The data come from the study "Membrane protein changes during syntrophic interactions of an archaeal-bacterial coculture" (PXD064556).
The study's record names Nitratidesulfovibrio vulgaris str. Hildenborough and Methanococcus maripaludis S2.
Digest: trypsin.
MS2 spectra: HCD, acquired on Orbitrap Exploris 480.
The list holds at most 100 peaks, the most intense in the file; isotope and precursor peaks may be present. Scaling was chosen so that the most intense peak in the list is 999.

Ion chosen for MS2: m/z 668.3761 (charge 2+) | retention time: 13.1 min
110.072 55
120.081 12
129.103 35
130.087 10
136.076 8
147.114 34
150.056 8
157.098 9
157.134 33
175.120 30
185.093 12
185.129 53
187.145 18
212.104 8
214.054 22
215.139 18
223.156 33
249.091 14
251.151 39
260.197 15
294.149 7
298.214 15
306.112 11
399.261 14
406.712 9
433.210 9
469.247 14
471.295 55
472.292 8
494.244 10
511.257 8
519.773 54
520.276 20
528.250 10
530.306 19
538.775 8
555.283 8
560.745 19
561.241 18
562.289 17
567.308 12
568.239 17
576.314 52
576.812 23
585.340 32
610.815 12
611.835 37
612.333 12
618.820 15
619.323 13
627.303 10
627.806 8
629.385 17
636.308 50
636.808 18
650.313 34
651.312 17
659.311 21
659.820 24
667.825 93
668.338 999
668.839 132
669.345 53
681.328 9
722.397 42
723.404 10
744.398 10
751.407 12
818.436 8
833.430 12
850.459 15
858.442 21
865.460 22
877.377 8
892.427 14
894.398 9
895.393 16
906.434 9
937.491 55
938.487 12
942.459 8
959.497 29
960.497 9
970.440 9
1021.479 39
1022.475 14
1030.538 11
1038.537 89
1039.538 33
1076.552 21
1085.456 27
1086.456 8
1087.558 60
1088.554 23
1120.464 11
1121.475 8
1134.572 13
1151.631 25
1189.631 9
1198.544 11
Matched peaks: imm(H) = 110.072, y1-18 = 129.103, y1-17 = 130.087, y1 = 147.114, a2 = 157.134, b2 = 185.129, int. IT-28 = 187.145, int. NP = 212.104, int. IT = 215.139, y2 = 260.197, b3 = 298.214, b4 = 399.261, y8^2+ = 469.247, y4 = 471.295, y9-17^2+ = 511.257, y9^2+ = 519.773, y9^2+ M+1 = 520.276, b10^2+ = 538.775, y10-18^2+ = 567.308, y10^2+ = 576.314, y10^2+ M+1 = 576.812, y5 = 585.340, y11^2+ = 611.835, y11^2+ M+1 = 612.333, y6 = 722.397, y6 M+1 = 723.404, b7 = 751.407, y7-17 = 833.430, y7 = 850.459, b8 = 865.460, y8 = 937.491, y8 M+1 = 938.487, y9 = 1038.537, y9 M+1 = 1039.538, b10 = 1076.552, y10 = 1151.631, b11 = 1189.631
Proposed peptide: LAITSQHNPNLK
Certainty: 0.99
Other possibilities: n/a
Mods: none
Formula: C58H98N18O18
Explained intensity: 31%
Cleavages seen: 10 of 11
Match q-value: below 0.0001
From protein: ATPase, histidine kinase-, DNA gyrase B-, and HSP90-like domain protein (DVU_1747, Q72B89)
Protein's organism: Nitratidesulfovibrio vulgaris
Measured neutral mass: 1334.738 Da
Order taken from the database: P9-N10